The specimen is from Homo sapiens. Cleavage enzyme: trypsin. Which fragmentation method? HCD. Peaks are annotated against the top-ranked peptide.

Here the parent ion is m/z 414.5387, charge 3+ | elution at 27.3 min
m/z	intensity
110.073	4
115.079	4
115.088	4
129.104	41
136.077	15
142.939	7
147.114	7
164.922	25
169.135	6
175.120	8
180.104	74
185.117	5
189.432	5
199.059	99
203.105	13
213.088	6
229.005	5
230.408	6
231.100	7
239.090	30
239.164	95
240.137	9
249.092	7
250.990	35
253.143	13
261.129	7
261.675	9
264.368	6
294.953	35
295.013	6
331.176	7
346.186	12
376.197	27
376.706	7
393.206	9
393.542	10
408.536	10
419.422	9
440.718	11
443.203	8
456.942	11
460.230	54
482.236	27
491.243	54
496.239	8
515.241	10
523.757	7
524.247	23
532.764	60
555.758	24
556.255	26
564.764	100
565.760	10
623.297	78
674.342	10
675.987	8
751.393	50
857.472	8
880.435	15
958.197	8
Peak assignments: [(175.120, "y1 +R"), (346.186, "y3 +GN"), (460.230, "y4 +N"), (623.297, "y5 +Y"), (751.393, "y6 +K"), (376.197, "y6^2+"), (880.435, "y7 +E"), (440.718, "y7^2+"), (491.243, "y8^2+ +T"), (564.764, "y9^2+ +M[+15.9949]"), (261.129, "b2 +IM[+15.9949]"), (443.203, "y4-17"), (482.236, "y8-18^2+"), (532.764, "y9-64^2+"), (555.758, "y9-18^2+"), (556.255, "y9-17^2+"), (393.206, "precursor-64^3+"), (408.536, "precursor-18^3+"), (203.105, "internal TE-28"), (213.088, "internal TE-18"), (231.100, "internal TE"), (249.092, "internal M[+15.9949]T"), (136.077, "imm. Y"), (393.542, "precursor-64^3+ isotope")]
Possible peptides: {"IM[+15.9949]TEKYNGNR": "99%"}
PTMs: oxidation on M2; Calculated mass: 1240.5870 Da; Mass error: +5.8 ppm; Explained intensity: 49%; Cleavages seen: 8 of 9; From protein: Tyrosine-protein phosphatase non-receptor type 2 (PTPN2, P17706); Taxon: Homo sapiens; Measured neutral mass: 1240.594 Da; Order not shown by the fragments: G8-N9